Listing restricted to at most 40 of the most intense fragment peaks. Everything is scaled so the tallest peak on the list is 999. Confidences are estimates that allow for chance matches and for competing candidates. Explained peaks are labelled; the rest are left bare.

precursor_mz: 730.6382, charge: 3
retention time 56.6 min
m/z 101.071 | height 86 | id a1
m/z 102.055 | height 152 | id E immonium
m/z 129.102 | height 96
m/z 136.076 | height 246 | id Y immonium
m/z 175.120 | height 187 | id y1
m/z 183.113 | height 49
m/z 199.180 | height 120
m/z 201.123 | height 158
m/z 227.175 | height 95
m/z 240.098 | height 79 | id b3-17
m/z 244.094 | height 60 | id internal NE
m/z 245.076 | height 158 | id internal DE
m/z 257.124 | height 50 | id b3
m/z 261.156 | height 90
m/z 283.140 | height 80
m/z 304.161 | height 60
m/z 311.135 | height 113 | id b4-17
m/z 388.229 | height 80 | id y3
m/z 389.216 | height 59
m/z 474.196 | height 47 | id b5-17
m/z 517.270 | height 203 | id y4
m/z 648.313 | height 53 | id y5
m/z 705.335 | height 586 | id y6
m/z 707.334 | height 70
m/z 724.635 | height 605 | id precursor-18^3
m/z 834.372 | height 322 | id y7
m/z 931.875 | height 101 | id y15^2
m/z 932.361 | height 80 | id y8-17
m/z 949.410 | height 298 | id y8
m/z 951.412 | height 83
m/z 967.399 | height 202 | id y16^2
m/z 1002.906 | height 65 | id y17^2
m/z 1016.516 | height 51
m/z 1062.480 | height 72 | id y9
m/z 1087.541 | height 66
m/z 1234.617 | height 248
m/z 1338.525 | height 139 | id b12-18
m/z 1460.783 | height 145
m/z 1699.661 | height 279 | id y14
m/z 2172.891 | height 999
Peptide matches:
* QGAAYNENEELDEGMENVR plus a sodium ion in place of a proton (+21.982 Da), site not determined, high
From protein: Cytosol aminopeptidase (loopin-1, Q7K2S9) | Position in protein: 110-128 | Observed mass: 2188.893 Da

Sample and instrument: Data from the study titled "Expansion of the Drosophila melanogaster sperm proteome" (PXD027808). In terms of species, the sample is from Drosophila melanogaster. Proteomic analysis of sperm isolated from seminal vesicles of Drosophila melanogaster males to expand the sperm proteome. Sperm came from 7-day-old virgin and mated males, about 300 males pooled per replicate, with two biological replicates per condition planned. The sample: strain: w1118; material: sperm from seminal vesicles; time: 7 days old; medium: cornmeal medium. The peptides come from proteins digested with trypsin. MS used: Q Exactive.